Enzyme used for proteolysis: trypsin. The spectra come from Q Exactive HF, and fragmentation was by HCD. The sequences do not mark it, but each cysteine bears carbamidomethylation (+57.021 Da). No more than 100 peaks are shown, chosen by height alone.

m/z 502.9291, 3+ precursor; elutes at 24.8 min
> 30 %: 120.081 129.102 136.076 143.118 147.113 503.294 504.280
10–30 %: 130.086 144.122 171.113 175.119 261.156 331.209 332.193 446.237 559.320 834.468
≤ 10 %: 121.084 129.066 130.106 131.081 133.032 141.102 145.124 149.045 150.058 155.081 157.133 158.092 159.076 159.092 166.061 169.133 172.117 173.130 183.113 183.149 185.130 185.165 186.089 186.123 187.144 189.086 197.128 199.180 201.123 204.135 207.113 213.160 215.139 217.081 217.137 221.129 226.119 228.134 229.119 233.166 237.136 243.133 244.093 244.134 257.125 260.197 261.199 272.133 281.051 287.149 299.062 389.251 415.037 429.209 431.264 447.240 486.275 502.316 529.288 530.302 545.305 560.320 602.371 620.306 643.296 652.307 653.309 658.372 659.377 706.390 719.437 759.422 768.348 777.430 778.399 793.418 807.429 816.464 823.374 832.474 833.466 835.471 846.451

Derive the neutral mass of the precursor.
1505.765 Da, where the mass equals 3 times (m/z − 1.00728).

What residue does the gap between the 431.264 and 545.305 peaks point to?
Gap: 114.041 | Match: asparagine (N) | Residue mass: 114.043

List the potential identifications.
{"ASYVHGVTFNVAGGK": "99%"}

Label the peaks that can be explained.
147.113: y1
204.135: y2
261.156: y3
131.081: y3 2+
332.193: y4
431.264: y5
545.305: y6
793.418: y8
159.076: b2
129.102: y1-H2O
130.086: y1-NH3
186.123: y2-H2O
186.089: AGG internal
228.134: VAG internal
120.081: immonium F
136.076: immonium Y
121.084: immonium F M+1
130.106: y1-H2O M+1